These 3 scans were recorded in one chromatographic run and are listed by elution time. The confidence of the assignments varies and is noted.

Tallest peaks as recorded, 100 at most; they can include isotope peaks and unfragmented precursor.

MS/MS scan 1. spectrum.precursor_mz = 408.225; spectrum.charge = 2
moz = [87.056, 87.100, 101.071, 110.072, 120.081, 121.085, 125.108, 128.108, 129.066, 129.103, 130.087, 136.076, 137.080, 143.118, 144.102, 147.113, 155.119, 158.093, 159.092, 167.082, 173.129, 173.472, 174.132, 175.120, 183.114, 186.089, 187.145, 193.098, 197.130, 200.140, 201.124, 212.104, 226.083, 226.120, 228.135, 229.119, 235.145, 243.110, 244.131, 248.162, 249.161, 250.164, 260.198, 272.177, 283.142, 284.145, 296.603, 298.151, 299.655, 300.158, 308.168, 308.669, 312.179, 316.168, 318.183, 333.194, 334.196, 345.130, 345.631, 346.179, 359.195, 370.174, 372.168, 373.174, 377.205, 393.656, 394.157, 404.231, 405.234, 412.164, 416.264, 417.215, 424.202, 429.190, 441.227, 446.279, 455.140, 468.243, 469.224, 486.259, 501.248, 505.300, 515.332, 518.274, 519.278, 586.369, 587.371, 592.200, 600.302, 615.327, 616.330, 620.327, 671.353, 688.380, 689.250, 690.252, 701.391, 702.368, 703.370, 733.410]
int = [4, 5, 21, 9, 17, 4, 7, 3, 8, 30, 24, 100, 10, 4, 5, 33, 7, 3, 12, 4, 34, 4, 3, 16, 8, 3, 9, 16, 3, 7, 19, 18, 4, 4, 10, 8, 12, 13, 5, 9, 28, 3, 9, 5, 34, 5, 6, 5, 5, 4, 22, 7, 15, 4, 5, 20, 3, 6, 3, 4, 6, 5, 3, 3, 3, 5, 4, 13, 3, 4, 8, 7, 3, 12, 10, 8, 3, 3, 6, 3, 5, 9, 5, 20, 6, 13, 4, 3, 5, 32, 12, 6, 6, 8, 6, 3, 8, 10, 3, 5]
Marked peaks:
* 87.056 = immonium N
* 129.103 = y1-H2O
* 130.087 = y1-NH3
* 147.113 = y1
* 159.092 = immonium W
* 173.129 = a2
* 174.132 = a2 iso1
* 183.114 = b2-H2O
* 201.124 = b2
* 283.142 = PNA internal
* 284.145 = PNA internal iso1
* 299.655 = y5-NH3++
* 308.168 = y5++
* 308.669 = y5++ iso1
* 316.168 = y2-NH3
* 333.194 = y2
* 334.196 = y2 iso1
* 370.174 = SPNA internal
* 372.168 = NAW internal
* 404.231 = y3
* 405.234 = y3 iso1
* 469.224 = PNAW internal
* 501.248 = y4-NH3
* 518.274 = y4
* 519.278 = y4 iso1
* 615.327 = y5
* 616.330 = y5 iso1
Best hit: LSPNAWK, high
Backbone bonds with an ion: 5 of 6
Order not fixed by the main ion series: L1-S2

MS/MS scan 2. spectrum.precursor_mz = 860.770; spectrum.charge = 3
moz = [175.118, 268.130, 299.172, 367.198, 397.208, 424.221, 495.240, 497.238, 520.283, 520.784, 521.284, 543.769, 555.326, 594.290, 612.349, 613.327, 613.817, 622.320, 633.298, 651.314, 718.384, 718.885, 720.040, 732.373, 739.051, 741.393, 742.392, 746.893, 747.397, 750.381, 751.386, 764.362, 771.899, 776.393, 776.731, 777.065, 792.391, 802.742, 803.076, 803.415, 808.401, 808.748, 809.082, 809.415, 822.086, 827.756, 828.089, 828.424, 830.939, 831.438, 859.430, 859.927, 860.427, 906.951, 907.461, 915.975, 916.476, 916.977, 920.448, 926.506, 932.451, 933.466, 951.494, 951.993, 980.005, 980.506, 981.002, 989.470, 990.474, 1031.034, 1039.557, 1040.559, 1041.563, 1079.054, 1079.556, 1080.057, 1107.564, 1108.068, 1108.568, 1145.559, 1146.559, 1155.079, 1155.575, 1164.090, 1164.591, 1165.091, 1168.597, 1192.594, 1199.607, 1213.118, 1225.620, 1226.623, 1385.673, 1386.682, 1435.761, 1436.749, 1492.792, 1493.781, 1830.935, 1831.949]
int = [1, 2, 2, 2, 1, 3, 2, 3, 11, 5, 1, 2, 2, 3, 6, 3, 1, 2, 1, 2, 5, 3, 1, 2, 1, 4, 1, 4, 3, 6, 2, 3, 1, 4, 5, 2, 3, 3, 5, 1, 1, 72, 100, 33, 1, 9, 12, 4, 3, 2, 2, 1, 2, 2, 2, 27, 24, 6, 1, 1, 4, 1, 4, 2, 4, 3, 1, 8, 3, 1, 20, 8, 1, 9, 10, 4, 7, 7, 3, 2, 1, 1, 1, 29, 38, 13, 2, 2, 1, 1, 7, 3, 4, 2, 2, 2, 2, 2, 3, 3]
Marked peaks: nothing assigned
Best hit: no confident match

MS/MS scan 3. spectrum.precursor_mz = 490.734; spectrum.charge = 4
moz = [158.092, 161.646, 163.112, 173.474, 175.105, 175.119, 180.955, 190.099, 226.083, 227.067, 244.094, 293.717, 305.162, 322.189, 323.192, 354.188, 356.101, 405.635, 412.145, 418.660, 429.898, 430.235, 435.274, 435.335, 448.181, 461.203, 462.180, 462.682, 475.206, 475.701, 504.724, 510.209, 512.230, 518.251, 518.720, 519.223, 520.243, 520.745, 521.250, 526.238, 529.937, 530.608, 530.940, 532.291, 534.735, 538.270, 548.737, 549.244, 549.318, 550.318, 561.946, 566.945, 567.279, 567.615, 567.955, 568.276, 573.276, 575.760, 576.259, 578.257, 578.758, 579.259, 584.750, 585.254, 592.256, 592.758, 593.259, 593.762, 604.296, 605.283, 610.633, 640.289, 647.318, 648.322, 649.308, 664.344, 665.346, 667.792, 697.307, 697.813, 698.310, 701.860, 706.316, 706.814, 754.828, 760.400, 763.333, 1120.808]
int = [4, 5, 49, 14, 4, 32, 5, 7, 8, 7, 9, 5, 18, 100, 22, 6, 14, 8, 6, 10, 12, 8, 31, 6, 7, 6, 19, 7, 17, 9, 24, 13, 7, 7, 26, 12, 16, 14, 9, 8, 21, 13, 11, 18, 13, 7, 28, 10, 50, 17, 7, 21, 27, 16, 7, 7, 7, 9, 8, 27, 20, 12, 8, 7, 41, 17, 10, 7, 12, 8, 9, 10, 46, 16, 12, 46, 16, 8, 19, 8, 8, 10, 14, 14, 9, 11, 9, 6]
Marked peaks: nothing assigned
Best hit: no reliable match

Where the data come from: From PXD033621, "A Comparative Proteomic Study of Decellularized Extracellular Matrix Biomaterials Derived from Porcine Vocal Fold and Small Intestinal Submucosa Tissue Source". Derived from Sus scrofa. The study compares the proteomes of decellularized extracellular matrix (dECM) biomaterials from two porcine tissue sources. Native vocal fold tissue, vocal fold dECM, and a commercial small intestinal submucosa dECM were each analysed in six runs. Enzymatic digestion was performed using trypsin. Spectra were acquired on Orbitrap Fusion.